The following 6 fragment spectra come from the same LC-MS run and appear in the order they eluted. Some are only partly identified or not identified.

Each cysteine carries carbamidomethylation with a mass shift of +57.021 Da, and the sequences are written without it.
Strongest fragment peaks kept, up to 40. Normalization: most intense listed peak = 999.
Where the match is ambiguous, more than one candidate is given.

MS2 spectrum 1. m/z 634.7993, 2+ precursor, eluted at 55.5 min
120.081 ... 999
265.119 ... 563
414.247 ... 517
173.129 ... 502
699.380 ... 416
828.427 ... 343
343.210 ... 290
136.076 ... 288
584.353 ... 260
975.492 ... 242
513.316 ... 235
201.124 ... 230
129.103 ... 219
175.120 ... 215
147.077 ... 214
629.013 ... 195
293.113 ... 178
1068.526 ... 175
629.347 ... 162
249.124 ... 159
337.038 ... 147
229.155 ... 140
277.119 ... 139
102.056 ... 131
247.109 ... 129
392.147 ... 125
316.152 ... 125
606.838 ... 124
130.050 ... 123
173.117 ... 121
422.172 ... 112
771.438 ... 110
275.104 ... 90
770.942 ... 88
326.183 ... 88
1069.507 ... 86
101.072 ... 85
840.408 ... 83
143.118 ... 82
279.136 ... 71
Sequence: EYFEDAVAPAR via the M+1 peak (strong, 90%)
Matched peaks:
m/z 175.120: y_1
m/z 343.210: y_3
m/z 414.247: y_4
m/z 513.316: y_5
m/z 584.353: y_6
m/z 699.380: y_7
m/z 828.427: y_8
m/z 975.492: y_9
m/z 293.113: b_2
m/z 326.183: y_3-17
m/z 275.104: b_2-18
m/z 422.172: b_3-18
m/z 102.056: a_1
m/z 265.119: a_2
m/z 249.124: internal FE-28
m/z 277.119: internal FE
m/z 392.147: internal FED
m/z 120.081: imm F
m/z 136.076: imm Y

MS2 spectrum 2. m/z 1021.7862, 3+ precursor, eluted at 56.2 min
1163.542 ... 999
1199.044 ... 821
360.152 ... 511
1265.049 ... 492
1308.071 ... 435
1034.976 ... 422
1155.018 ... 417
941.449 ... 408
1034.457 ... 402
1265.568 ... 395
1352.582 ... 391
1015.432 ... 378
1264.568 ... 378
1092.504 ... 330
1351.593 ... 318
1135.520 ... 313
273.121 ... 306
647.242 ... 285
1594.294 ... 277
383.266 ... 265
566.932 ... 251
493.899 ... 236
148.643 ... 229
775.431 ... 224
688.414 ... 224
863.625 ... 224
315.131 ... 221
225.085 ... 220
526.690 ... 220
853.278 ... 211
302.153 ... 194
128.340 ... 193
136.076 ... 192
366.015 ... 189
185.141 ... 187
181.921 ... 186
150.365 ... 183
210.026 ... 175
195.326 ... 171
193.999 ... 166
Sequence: TGNSSSMAGSNGEFSGIEGEGTNDNRTSGLK via the M+2 peak (strong, 90%)
Matched peaks:
m/z 775.431: y_7
m/z 941.449: y_18(2+)
m/z 1163.542: y_23(2+)
m/z 1199.044: y_24(2+)
m/z 1264.568: y_25(2+)
m/z 1308.071: y_26(2+)
m/z 1351.593: y_27(2+)
m/z 273.121: b_3
m/z 360.152: b_4
m/z 1155.018: y_23-17(2+)
m/z 647.242: b_7-18
m/z 1015.432: p-17(3+)

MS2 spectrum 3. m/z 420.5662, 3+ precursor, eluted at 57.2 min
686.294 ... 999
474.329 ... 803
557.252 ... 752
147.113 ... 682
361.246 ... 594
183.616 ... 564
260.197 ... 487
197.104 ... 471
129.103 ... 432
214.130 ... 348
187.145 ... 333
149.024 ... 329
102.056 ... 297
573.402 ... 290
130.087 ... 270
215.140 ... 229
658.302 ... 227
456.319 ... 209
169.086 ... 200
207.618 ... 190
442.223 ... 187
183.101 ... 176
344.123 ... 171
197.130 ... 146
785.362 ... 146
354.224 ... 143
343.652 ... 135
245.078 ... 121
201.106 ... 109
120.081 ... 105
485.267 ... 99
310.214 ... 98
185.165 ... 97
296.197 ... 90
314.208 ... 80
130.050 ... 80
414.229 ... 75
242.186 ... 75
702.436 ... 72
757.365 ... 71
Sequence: GRPMDEVLTIK via the M+1 peak (very strong, 99%)
Matched peaks:
m/z 147.113: y_1
m/z 260.197: y_2
m/z 361.246: y_3
m/z 474.329: y_4
m/z 573.402: y_5
m/z 702.436: y_6
m/z 214.130: b_2
m/z 442.223: b_4
m/z 557.252: b_5
m/z 686.294: b_6
m/z 343.652: b_6(2+)
m/z 785.362: b_7
m/z 129.103: y_1-18
m/z 130.087: y_1-17
m/z 242.186: y_2-18
m/z 456.319: y_4-18
m/z 197.104: b_2-17
m/z 658.302: a_6
m/z 757.365: a_7
m/z 414.229: p-18(3+)
m/z 187.145: internal LT-28
m/z 197.130: internal LT-18
m/z 215.140: internal LT
m/z 245.078: internal DE
m/z 296.197: internal VLT-18
m/z 314.208: internal VLT
m/z 102.056: imm E

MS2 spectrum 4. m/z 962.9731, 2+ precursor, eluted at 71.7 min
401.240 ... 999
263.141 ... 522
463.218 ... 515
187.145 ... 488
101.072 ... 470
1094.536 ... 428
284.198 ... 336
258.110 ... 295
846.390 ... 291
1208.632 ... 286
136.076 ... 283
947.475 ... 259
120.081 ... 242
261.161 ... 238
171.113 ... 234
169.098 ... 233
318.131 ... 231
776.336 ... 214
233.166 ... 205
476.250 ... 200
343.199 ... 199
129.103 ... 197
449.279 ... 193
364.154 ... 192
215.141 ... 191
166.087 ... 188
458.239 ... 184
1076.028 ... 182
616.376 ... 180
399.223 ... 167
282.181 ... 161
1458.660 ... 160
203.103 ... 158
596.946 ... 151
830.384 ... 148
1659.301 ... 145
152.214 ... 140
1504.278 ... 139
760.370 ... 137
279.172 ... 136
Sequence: TIQEDELFSEDELRAK via the M+2 peak (moderate, 80%); alternatively something unlisted (very weak, 20%)
Matched peaks:
m/z 616.376: y_5
m/z 947.475: y_8
m/z 1094.536: y_9
m/z 215.141: b_2
m/z 343.199: b_3
m/z 129.103: y_1-18
m/z 846.390: y_14-17(2+)
m/z 187.145: a_2
m/z 101.072: imm Q
m/z 120.081: imm F

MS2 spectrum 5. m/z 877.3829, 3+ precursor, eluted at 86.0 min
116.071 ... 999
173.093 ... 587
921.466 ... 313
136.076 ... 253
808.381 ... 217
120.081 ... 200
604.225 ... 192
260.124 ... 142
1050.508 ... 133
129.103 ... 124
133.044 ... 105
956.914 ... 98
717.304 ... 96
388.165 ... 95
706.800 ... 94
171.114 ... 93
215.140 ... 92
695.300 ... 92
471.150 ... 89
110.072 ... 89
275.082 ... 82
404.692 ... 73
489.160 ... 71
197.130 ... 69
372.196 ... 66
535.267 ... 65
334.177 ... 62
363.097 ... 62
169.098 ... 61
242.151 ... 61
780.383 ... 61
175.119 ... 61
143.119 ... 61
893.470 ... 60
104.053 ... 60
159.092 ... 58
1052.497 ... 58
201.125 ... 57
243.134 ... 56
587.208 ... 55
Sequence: SRQYCLIECSDICNLIGDGDSGP via the M+1 peak (very strong, 98%)
Matched peaks:
m/z 116.071: y_1
m/z 173.093: y_2
m/z 260.124: y_3
m/z 604.225: y_7
m/z 717.304: y_8
m/z 372.196: b_3
m/z 535.267: b_4
m/z 695.300: b_5
m/z 808.381: b_6
m/z 404.692: b_6(2+)
m/z 921.466: b_7
m/z 1050.508: b_8
m/z 706.800: b_11(2+)
m/z 956.914: b_15(2+)
m/z 780.383: a_6
m/z 893.470: a_7
m/z 143.119: internal IG-28
m/z 171.114: internal IG
m/z 215.140: internal IE-28
m/z 243.134: internal IE
m/z 275.082: internal CN
m/z 363.097: internal CSD
m/z 388.165: internal ICN
m/z 133.044: imm C(cam)
m/z 136.076: imm Y

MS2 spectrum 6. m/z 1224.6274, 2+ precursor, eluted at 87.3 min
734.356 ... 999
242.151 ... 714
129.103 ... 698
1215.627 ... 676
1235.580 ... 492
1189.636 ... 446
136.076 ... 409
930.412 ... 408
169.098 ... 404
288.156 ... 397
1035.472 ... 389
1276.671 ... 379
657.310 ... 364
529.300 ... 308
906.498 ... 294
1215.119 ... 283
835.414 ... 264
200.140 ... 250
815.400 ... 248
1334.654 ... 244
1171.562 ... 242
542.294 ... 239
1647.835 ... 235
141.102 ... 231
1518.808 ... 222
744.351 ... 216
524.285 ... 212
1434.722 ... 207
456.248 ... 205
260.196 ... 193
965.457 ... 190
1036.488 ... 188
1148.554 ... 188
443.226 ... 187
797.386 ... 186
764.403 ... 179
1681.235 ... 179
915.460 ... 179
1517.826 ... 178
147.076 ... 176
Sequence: ENAKVDSADGAISPSVAAFDELLK via the M+1 peak (strong, 90%)
Matched peaks:
m/z 260.196: y_2
m/z 906.498: y_8
m/z 1189.636: y_11
m/z 1276.671: y_12
m/z 1517.826: y_15
m/z 443.226: b_4
m/z 542.294: b_5
m/z 657.310: b_6
m/z 744.351: b_7
m/z 815.400: b_8
m/z 930.412: b_9
m/z 1171.562: b_12
m/z 129.103: y_1-18
m/z 524.285: b_5-18
m/z 797.386: b_8-18
m/z 1215.119: p-18(2+)
m/z 1215.627: p-17(2+)
m/z 242.151: internal GAI

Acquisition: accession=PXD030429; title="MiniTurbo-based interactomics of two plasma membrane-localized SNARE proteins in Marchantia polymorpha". Source species: Marchantia polymorpha. Protein cleavage by trypsin. Instrument: Q Exactive (fragmentation by HCD).